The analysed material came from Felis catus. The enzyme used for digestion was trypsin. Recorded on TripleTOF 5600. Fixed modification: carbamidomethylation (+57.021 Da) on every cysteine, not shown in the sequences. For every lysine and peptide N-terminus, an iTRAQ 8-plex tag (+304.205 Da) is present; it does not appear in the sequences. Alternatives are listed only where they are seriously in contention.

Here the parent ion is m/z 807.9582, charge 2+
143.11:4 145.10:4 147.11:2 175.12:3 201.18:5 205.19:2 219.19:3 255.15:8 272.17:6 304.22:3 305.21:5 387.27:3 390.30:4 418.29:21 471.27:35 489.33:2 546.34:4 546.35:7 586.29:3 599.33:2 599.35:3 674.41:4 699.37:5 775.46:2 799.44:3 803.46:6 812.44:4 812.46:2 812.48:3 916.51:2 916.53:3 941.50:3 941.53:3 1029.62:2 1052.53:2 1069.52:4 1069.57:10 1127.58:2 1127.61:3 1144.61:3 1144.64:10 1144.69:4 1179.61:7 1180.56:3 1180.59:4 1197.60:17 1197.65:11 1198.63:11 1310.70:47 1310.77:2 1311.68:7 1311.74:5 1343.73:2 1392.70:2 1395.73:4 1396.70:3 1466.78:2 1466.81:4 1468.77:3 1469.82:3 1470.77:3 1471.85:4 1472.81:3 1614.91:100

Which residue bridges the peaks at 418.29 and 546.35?
The residue mass of glutamine (Q) is 128.06, which matches the gap of 128.06.

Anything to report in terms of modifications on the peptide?
None.

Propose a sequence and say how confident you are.
1. LQQEILDAQPR (prob. 99%)

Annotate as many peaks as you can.
175.12 y1, 272.17 y2, 471.27 y4, 586.29 y5, 699.37 y6, 812.46 y7, 941.50 y8, 1069.57 y9, 1197.60 y10, 418.29 b1, 546.35 b2, 674.41 b3, 803.46 b4, 916.53 b5, 1029.62 b6, 1144.64 b7, 1343.73 b9, 255.15 y2-NH3, 1052.53 y9-NH3, 1179.61 y10-H2O, 1180.59 y10-NH3, 1127.61 b7-NH3, 390.30 a1, 775.46 a4, 799.44 p-NH3²⁺, 1614.91 p, 305.21 tag ion

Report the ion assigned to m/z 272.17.
The peak at m/z 272.17 is the ion y2, which here means the last 2 residues (PR), charge 1+.

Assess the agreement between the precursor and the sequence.
m/z (calc) = 807.9595; error = -1.6 ppm.

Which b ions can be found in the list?
b1, b2, b3, b4, b5, b6, b7 and b9.

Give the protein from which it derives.
HP domain-containing protein (AVIL, A0ABI7X9F4), residues 607 to 617.